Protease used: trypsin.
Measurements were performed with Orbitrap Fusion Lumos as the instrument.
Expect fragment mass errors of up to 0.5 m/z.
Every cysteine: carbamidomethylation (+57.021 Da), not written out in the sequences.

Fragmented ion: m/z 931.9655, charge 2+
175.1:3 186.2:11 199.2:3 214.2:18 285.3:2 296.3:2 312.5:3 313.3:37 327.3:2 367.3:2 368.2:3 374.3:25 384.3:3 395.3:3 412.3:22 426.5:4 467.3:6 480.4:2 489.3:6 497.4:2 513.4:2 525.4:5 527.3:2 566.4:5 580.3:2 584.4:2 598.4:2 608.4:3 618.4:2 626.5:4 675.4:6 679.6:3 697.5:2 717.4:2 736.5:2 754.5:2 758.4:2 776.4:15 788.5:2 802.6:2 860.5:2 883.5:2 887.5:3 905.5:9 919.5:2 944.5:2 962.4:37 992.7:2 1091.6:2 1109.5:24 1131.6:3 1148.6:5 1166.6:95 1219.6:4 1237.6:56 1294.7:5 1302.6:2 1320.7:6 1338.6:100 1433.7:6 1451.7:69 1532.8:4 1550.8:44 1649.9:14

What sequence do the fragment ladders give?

The 2+ precursor at m/z 931.9655 corresponds to a neutral mass of 1861.916 Da.

The y-ion series, read from the C-terminus, with a start of 19.018 (water plus a proton):
y1 175.1: +156.1 = R
y? 374.3: +199.2 = a gap consistent with A + K/Q
y? 489.3: +115.0 = D
y? 618.4: +129.1 = E
y? 675.4: +57.0 = G
y? 776.4: +101.0 = T
y? 905.5: +129.1 = E
y? 962.4: +56.9 = G
y? 1109.5: +147.1 = F
y? 1166.6: +57.1 = G
y? 1237.6: +71.0 = A
y? 1338.6: +101.0 = T
y? 1451.7: +113.1 = L/I
y? 1550.8: +99.1 = V
y? 1649.9: +99.1 = V
Difference between MH+ and the last y ion: 213.0 = a gap consistent with G + R, or N + V

b ions: N-terminus first, starting mass one proton (1.007):
b2 214.2: +213.2 = a gap consistent with G + R, or N + V
b3 313.3: +99.1 = V
b4 412.3: +99.0 = V
b5 525.4: +113.1 = L/I
b6 626.5: +101.1 = T
b7 697.5: +71.0 = A
b8 754.5: +57.0 = G

Together the steps give {213.2}VVLTAGFGETGED{199.2}R, with each open stretch written as its mass. Each L may be isoleucine.

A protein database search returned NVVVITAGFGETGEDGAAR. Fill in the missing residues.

213.2: NV, 213.111 by calculation
199.2: GAA, 199.096 by calculation
Calculated mass 1861.917 Da; observed 1861.916 Da.

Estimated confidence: 99%
Fragment assignments:
| m/z | ion |
|---|---|
| 175.1 | y1 |
| 186.2 | a2 |
| 214.2 | b2 |
| 285.3 | a3 |
| 296.3 | b3-NH3 |
| 313.3 | b3 |
| 374.3 | y4 |
| 384.3 | a4 |
| 395.3 | b4-NH3 |
| 412.3 | b4 |
| 489.3 | y5 |
| 525.4 | b5 |
| 598.4 | a6 |
| 608.4 | b6-H2O |
| 618.4 | y6 |
| 626.5 | b6 |
| 675.4 | y7 |
| 679.6 | b7-H2O |
| 697.5 | b7 |
| 736.5 | b8-H2O |
| 754.5 | b8 |
| 758.4 | y8-H2O |
| 776.4 | y8 |
| 887.5 | y9-H2O |
| 905.5 | y9 |
| 944.5 | y10-H2O |
| 962.4 | y10 |
| 1091.6 | y11-H2O |
| 1109.5 | y11 |
| 1148.6 | y12-H2O |
| 1166.6 | y12 |
| 1219.6 | y13-H2O |
| 1237.6 | y13 |
| 1320.7 | y14-H2O |
| 1338.6 | y14 |
| 1433.7 | y15-H2O |
| 1451.7 | y15 |
| 1532.8 | y16-H2O |
| 1550.8 | y16 |
| 1649.9 | y17 |